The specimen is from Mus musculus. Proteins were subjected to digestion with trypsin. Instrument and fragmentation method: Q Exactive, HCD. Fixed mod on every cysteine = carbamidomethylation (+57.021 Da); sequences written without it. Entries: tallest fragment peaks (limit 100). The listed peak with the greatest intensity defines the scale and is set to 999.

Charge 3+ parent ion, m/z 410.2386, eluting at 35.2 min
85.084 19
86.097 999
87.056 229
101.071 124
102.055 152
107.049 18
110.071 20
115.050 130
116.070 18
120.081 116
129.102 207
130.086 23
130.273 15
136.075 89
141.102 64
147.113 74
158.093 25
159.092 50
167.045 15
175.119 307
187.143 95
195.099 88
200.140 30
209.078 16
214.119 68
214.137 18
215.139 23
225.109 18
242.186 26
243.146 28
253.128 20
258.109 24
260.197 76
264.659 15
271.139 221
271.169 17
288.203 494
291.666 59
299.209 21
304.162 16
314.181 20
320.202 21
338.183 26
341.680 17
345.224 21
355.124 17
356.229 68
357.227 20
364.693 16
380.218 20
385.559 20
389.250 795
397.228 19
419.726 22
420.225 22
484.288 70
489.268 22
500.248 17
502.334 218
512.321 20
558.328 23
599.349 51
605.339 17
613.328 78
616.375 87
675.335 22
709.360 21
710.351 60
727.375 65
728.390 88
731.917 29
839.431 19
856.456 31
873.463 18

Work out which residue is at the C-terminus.
Arginine (R).

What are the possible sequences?
LK[GG]QENLTLR - 99%

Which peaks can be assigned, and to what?
175.119 [y1] | 288.203 [y2] | 389.250 [y3] | 502.334 [y4] | 616.375 [y5] | 356.229 [b2] | 484.288 [b3] | 613.328 [b4] | 727.375 [b5] | 158.093 [y1-17] | 599.349 [y5-17] | 728.390 [y6-17] | 856.456 [y7-17] | 709.360 [b5-18] | 710.351 [b5-17] | 187.143 [internal-LT-28] | 215.139 [internal-LT] | 258.109 [internal-QE] | 500.248 [internal-K[GG]QE] | 86.097 [imm L/I] | 87.056 [imm N] | 101.071 [imm Q] | 102.055 [imm E]